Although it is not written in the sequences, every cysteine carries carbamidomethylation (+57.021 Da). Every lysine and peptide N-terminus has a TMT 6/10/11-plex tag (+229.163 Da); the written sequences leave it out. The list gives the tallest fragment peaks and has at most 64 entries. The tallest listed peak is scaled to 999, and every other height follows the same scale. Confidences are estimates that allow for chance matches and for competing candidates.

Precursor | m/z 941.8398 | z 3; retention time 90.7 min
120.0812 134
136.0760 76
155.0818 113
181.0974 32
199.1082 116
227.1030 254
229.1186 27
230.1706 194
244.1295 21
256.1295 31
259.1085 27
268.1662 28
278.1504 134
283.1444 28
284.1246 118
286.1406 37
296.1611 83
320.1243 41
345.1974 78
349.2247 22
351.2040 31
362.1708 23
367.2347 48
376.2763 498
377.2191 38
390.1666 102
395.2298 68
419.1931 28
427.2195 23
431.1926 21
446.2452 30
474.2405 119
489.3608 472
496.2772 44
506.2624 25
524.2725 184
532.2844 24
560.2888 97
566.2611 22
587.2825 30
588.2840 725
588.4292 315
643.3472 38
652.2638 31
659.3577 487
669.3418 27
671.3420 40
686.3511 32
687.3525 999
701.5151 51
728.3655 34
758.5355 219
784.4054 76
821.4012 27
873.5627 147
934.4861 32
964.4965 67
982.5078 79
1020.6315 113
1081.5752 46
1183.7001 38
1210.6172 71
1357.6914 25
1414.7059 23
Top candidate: DENVPPTVEFGPEYFDGLVIK
Match confidence: 99%
Other possibilities: none
PTMs: only the fixed ones
Calculated mass: 2822.4784 Da
Precursor error: +6.8 ppm
Bond coverage: 18 of 20
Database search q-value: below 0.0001
Source protein: Titin (Ttn, A2ASS6)
Protein positions: 29740-29760
Organism: Mus musculus
Precursor neutral mass: 2822.498 Da
Residues whose order the peaks leave open: P6-T7, P12-E13
Annotated peaks:
- b_4, 687.35
- b_3, 588.28
- y_1, 376.28
- a_4, 659.36
- y_2, 489.36
- y_3, 588.43
- internal PE, 227.10
- y_5, 758.54
- tag ion, 230.17
- internal PPTVE, 524.27
- y_6, 873.56
- internal PPT-H2O, 278.15
- imm F, 120.08
- b_2, 474.24
- internal GPE, 284.12
- internal PT, 199.11
- y_7, 1020.63
- internal GP, 155.08
- internal PEY, 390.17
- a_3, 560.29
- internal PPT, 296.16
- b_7, 982.51
- b_1, 345.20
- b_5, 784.41
- imm Y, 136.08
- b_9, 1210.62
- internal VPPT, 395.23
- b_7-H2O, 964.50
- y_4, 701.52
- b_8, 1081.58
- internal FDG, 320.12
- internal PPTVEF, 671.34
- y_8, 1183.70
- internal DGL, 286.14
- internal PT-H2O, 181.10
- internal PEYFD, 652.26
- a_2, 446.25
- internal VE, 229.12
- b_4-H2O, 669.34
- b_10, 1357.69
- b_11, 1414.71
- internal PTVE, 427.22
- internal EFGP, 431.19

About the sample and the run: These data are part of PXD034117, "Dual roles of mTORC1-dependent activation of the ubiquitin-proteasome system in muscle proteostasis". The specimen is from Mus musculus. Sample details: material: skeletal muscle. The digesting enzyme was trypsin. Instrument: Q Exactive HF.